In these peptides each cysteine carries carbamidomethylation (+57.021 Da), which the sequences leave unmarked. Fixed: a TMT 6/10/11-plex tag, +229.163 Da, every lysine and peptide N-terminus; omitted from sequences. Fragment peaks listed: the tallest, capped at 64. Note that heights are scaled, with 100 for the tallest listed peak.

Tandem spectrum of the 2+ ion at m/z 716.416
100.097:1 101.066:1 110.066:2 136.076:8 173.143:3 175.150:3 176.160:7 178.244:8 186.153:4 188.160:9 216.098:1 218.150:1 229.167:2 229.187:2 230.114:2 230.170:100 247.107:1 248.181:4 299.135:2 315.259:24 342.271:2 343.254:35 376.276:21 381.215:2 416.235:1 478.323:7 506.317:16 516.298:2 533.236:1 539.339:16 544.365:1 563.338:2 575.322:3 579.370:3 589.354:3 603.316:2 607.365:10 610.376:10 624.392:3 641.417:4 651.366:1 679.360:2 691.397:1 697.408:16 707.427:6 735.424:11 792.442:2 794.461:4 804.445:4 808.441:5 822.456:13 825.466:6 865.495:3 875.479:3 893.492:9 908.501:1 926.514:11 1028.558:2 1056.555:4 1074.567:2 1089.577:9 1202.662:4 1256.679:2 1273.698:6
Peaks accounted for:
376.276	y(1) +K
539.339	y(2) +Y
610.376	y(3) +A
697.408	y(4) +S
825.466	y(5) +Q
926.514	y(6) +T
1089.577	y(7) +Y
343.254	b(1) +L
506.317	b(2) +Y
607.365	b(3) +T
735.424	b(4) +Q
822.456	b(5) +S
893.492	b(6) +A
1056.555	b(7) +Y
808.441	y(5)-NH3
908.501	y(6)-H2O
589.354	b(3)-H2O
804.445	b(5)-H2O
875.479	b(6)-H2O
315.259	a(1)
478.323	a(2)
579.370	a(3)
707.427	a(4)
794.461	a(5)
865.495	a(6)
1028.558	a(7)
216.098	internal-QS
230.114	internal-TQ
136.076	Y immonium
230.170	tag ion
Putative IDs:
1. LYTQSAYK: 0.99
Calculated mass: 1430.8175 Da
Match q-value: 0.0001
Source protein: Pre-mRNA-splicing factor ATP-dependent RNA helicase PRP16 (DHX38, Q92620)
Location: 868-875
Precursor neutral mass: 1430.817 Da
Residues whose order the peaks leave open: none

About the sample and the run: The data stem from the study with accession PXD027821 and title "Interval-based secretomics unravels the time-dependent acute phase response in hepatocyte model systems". Species: Homo sapiens. The sample: material: secretome (cell culture supernatant). The protease used was trypsin. Acquisition was done on Q Exactive.